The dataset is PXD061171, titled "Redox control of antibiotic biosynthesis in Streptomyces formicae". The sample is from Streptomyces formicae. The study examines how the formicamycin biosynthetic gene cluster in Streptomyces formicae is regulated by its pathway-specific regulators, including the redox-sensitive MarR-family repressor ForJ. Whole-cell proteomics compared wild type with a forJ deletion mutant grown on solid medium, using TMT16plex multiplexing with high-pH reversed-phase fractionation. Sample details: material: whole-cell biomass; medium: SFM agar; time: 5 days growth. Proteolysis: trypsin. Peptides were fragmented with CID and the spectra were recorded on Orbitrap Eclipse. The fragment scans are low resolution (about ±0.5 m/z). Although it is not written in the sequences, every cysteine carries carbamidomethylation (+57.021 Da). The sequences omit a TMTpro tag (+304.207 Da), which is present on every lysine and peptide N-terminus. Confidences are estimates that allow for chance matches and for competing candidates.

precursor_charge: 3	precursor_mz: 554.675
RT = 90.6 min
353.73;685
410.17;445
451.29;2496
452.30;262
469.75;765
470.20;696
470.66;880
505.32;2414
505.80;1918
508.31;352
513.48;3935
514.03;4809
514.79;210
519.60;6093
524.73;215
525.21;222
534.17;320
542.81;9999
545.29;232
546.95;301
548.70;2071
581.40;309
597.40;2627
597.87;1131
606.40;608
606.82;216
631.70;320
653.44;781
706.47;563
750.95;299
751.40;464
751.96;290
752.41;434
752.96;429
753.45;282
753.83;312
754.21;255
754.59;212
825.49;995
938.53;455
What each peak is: {"y1 +K": 451.29, "y3 +TT": 653.44, "y8^2": 597.87, "b2 +YL": 581.40, "b4 +PF": 825.49, "b5 +L": 938.53, "b5^2": 469.75, "b6^2 +A": 505.32, "b8^2 +TT": 606.40, "b8-H2O^2": 597.40, "p-H2O^3": 548.70, "y1+i": 452.30}
Best hit: YLPFLATTK, 99%
Modifications: only the fixed ones | Calculated mass: 1661.0049 Da | Matched intensity: 30% | Cleavages seen: 6 of 8 | Measured neutral mass: 1661.003 Da | Stretches of unproven order: P3-F4